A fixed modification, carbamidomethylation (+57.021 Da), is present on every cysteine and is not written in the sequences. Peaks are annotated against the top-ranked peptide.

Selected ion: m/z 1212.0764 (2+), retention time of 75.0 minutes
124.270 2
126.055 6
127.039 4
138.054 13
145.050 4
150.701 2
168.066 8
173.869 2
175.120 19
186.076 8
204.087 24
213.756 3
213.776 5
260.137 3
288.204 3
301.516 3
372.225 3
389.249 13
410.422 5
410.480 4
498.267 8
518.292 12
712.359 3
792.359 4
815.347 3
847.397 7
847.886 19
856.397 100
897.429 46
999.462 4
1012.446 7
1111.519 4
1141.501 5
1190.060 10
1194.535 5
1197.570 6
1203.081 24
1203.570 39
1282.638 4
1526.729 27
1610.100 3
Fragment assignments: {"y1": 175.120, "y2": 288.204, "y3-NH3": 372.225, "y3": 389.249, "b5": 498.267, "y4": 518.292, "b7": 712.359, "y13++": 792.359, "y14-H2O++": 847.397, "y14-NH3++": 847.886, "y14++": 856.397, "y7": 897.429, "y8": 1012.446, "y19-NH3++": 1111.519, "y9": 1141.501, "parent-H2O++": 1203.081, "parent-NH3++": 1203.570, "b12": 1282.638, "b14": 1526.729}
Possible peptides:
* ALQNAVDQASQREDSYEETIR: high, 99%
Calculated mass: 2422.1361 Da | Bonds covered: 10 of 20 | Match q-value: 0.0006 | Protein match: Tropomyosin (DPMN_114642, A0A9D4QRY0) | Observed mass: 2422.138 Da

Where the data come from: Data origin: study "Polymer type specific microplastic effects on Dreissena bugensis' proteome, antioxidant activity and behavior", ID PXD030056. Taxon: Dreissena rostriformis bugensis. Sample details: material: digestive gland. Proteolysis was carried out with trypsin. Instrument = Q Exactive HF-X.